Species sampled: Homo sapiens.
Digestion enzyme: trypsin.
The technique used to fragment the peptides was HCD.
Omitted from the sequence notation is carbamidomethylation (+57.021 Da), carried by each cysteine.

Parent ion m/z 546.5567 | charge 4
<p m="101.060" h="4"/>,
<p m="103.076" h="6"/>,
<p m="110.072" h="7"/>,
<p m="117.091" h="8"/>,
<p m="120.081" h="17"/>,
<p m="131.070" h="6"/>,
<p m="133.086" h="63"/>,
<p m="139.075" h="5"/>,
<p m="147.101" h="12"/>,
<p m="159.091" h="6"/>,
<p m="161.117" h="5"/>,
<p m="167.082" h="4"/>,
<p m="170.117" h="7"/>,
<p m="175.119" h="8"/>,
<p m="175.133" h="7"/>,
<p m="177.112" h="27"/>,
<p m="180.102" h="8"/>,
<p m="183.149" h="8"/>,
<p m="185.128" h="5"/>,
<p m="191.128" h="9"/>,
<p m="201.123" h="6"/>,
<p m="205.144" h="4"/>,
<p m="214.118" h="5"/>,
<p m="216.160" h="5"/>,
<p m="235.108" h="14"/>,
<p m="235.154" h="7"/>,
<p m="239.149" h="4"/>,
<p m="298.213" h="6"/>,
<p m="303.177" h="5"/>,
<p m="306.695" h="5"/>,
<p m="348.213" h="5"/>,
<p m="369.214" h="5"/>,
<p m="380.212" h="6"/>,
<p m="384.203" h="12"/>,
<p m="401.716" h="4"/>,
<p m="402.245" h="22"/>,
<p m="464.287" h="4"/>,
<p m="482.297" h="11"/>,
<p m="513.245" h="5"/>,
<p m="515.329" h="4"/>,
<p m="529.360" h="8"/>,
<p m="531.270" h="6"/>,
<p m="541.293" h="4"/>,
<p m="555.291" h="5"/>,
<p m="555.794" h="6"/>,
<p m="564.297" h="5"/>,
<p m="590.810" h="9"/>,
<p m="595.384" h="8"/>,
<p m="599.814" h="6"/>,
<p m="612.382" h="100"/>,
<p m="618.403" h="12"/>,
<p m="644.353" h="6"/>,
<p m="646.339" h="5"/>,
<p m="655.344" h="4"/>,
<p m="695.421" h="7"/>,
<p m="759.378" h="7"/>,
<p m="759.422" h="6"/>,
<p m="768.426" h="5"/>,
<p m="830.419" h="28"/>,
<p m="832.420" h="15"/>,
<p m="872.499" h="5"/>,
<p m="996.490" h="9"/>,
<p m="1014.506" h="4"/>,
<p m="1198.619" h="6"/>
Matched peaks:
  175.119 y1 +R
  303.177 y2 +Q
  402.245 y3 +V
  515.329 y4 +I
  612.382 y5 +P
  306.695 y5 2+
  759.422 y6 +M(+15.99)
  380.212 y6 2+
  872.499 y7 +I
  384.203 b3 +FVH
  531.270 b4 +F
  644.353 b5 +I
  759.378 b6 +D
  830.419 b7 +A
  1014.506 b9 +PS
  564.297 b10 2+ +L
  1198.619 b11 +A
  599.814 b11 2+
  695.421 y6-CH4SO
  348.213 y6-CH4SO 2+
  996.490 b9-H2O
  555.291 b10-H2O 2+
  590.810 b11-H2O 2+
  185.128 internal-LA
  201.123 internal-SL
  298.213 internal-LAL
  369.214 internal-APSL
  482.297 internal-PSLAL
  513.245 internal-HFID
  595.384 internal-PSLALI
  110.072 H immonium
  120.081 F immonium
  555.794 b10-H2O 2+ iso1
Suggested sequence: FVHFIDAPSLALIM(+15.99)PIVQR - 0.99
Modified residues: oxidation on M14 | Calculated monoisotopic mass: 2182.1973 Da | Mass error: +0.2 ppm | Explained intensity: 55% | Bond coverage: 15 of 18 | Protein match: Stalled ribosome sensor GCN1 (GCN1, Q92616) | Position in protein: 1604-1622 | Organism: Homo sapiens | Neutral mass: 2182.198 Da | Stretches of unproven order: F1-H3, P8-S9